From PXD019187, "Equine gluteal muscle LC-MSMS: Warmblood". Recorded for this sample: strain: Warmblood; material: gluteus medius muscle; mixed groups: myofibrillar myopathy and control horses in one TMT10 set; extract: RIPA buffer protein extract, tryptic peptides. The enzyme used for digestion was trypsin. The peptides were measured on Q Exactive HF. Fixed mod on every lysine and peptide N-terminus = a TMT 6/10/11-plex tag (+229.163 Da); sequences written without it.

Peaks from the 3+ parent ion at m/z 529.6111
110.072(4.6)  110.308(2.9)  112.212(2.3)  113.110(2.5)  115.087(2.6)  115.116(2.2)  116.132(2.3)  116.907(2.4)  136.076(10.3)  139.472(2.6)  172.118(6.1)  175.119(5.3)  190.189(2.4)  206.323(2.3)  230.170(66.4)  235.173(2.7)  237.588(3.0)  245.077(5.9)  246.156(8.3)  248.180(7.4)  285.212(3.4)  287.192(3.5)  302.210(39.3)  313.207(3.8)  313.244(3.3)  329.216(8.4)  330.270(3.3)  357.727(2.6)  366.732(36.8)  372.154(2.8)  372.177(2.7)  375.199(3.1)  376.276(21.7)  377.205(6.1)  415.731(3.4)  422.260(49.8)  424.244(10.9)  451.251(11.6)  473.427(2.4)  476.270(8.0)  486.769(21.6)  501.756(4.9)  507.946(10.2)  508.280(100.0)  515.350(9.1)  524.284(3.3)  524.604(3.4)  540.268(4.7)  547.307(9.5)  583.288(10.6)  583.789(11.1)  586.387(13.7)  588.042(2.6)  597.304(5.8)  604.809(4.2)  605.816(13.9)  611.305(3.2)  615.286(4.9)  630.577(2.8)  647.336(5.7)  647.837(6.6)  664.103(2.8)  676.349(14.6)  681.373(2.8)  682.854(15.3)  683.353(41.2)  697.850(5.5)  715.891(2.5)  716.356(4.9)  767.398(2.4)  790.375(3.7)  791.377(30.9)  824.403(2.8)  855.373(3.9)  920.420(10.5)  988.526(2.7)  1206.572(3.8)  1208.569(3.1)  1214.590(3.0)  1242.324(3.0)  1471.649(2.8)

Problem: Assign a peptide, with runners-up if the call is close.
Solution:
- M(ox)YAEDEARK [99%]

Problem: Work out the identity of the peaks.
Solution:
376.28 → y1
302.21 → y3(2+)
366.73 → y4(2+)
424.24 → y5(2+)
524.28 → y7(2+)
605.82 → y8(2+)
377.21 → b1
540.27 → b2
611.31 → b3
855.37 → b5
515.35 → y2-NH3
586.39 → y3-NH3
357.73 → y4-H2O(2+)
415.73 → y5-NH3(2+)
597.30 → y8-NH3(2+)
476.27 → b2-CH4SO
547.31 → b3-CH4SO
676.35 → b4-CH4SO
791.38 → b5-CH4SO
920.42 → b6-CH4SO
508.28 → p-CH4SO(3+)
136.08 → Imm-Y
230.17 → intact tag

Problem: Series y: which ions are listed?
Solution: y1, y3, y4, y5, y7 and y8.

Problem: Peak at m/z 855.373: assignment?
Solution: m/z 855.373 is identified as b5, representing the first 5 residues (MYAED), charge 1+.

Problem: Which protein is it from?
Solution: Acylphosphatase-2 (ACYP2, P00818), residues 25 to 33.

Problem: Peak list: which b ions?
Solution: b1, b2, b3 and b5.